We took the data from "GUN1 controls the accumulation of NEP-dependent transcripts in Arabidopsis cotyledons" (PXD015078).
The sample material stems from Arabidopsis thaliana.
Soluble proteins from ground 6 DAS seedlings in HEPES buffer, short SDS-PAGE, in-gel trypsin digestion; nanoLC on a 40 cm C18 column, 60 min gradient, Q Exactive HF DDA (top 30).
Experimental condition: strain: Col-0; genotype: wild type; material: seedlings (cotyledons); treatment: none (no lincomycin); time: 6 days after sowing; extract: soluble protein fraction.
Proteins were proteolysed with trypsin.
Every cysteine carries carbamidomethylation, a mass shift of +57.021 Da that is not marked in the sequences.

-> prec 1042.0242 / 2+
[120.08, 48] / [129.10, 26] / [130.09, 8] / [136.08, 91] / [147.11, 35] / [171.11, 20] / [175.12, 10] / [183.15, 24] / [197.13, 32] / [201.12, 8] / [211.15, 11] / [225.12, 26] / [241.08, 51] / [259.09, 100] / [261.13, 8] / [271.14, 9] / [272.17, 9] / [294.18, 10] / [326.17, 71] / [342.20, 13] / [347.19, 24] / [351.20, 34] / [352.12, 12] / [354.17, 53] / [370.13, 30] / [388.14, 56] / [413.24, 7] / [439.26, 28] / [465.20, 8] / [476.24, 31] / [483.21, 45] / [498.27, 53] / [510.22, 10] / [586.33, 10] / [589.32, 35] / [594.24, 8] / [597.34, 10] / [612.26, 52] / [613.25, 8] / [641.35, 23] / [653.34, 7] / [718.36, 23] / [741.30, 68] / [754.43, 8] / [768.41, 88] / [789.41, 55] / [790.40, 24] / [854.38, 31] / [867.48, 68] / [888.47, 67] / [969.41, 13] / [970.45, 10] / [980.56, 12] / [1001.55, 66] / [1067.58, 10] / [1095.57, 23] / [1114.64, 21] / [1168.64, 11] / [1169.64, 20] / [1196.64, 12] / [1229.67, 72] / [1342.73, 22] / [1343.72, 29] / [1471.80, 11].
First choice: (pyro)-QLEEEEIDIIVAEIEAEK
Estimated confidence: 99%
Modifications: cyclisation to pyroglutamate on the N-terminus | Monoisotopic mass: 2082.0256 Da | Precursor mass error: +4.0 ppm | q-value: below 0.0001 | Observed mass: 2082.034 Da
Interpreted peaks: 129.10 is y1-H2O, 130.09 is y1-NH3, 147.11 is y1, 171.11 is int(VA), 197.13 is a2, 225.12 is b2, 241.08 is int(EE-H2O), 259.09 is int(EE), 326.17 is a3, 342.20 is int(IDI), 347.19 is y3, 354.17 is b3, 370.13 is int(EEE-H2O), 388.14 is int(EEE), 413.24 is int(IVAE), 465.20 is b4-H2O, 476.24 is y4, 483.21 is b4, 589.32 is y5, 594.24 is b5-H2O, 612.26 is b5, 718.36 is y6, 741.30 is b6, 789.41 is y7, 854.38 is b7, 888.47 is y8, 969.41 is b8, 1001.55 is y9, 1114.64 is y10, 1229.67 is y11, 1342.73 is y12, 1471.80 is y13